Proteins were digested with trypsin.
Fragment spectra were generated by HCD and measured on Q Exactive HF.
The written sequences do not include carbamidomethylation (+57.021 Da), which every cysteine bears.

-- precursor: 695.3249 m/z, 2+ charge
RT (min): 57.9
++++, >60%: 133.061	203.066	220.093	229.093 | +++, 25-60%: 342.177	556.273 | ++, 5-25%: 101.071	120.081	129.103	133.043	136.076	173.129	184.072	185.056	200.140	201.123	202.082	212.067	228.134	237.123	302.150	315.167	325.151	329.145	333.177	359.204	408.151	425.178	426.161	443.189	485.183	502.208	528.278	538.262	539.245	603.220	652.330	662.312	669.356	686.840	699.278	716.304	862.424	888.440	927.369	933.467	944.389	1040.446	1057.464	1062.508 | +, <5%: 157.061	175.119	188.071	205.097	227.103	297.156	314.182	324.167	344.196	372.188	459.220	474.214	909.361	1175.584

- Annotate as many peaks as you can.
  133.061 y1 +N, 220.093 y2 +S, 333.177 y3 +I, 888.440 y9, 229.093 b2 +NN, 342.177 b3 +L, 502.208 b4 +C, 944.389 b9, 1057.464 b10 +I, 202.082 y2-18, 203.066 y2-17, 315.167 y3-18, 212.067 b2-17, 324.167 b3-18, 325.151 b3-17, 485.183 b4-17, 927.369 b9-17, 1040.446 b10-17, 314.182 a3, 474.214 a4, 173.129 int IS-28, 200.140 int NL-28, 201.123 int IS, 228.134 int NL, 329.145 int PSGS, 372.188 int GSNI, 443.189 int PSGSN, 556.273 int PSGSNI, 133.043 immonium C(cam)

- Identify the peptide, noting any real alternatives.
    NNLCPSGSNIISN (prob. 99%)